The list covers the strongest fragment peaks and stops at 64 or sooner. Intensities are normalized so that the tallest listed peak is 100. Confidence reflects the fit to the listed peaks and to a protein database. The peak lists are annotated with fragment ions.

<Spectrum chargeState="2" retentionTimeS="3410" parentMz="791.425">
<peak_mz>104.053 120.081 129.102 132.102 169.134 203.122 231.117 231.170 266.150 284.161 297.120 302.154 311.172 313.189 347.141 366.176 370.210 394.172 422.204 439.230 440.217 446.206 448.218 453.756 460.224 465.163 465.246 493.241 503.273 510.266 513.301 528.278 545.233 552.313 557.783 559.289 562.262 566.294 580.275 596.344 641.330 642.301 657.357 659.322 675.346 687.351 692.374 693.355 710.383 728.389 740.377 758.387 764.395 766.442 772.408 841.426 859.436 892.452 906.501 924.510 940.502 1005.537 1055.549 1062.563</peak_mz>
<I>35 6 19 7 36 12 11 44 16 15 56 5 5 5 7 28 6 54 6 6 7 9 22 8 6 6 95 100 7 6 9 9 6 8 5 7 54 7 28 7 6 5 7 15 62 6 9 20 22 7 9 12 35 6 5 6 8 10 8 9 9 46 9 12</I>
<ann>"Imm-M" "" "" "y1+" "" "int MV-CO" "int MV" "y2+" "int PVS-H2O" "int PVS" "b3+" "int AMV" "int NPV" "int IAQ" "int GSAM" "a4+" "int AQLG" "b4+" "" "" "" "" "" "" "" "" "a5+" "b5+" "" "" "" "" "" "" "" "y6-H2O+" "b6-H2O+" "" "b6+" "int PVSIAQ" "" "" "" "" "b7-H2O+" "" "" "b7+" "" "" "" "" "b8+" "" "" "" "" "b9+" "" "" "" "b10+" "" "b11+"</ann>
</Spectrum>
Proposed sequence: (pyro)-QANPVSIAQLGSAMVL (90%)
Theoretical neutral mass: 1580.8232 Da
Share of listed intensity explained: 69%
Bond coverage: 11 of 15
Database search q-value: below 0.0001
Source protein: Beta-lactamase domain protein (Amuc_0238, B2UMD2)
Taxon: Akkermansia muciniphila
Measured neutral mass: 1580.835 Da
Residues the ladder does not order: Q1-N3, S12-M14

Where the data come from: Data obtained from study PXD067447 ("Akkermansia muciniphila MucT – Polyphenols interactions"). Organism of origin: Akkermansia muciniphila ATCC BAA-835. Sample conditions: strain: MucT (ATCC BAA-835); material: cells; medium: basal medium; treatment: vehicle control; time: 21 h. Digestion of the proteins employed trypsin. The peptide ions were fragmented by HCD; the mass spectrometer was Orbitrap Exploris 480.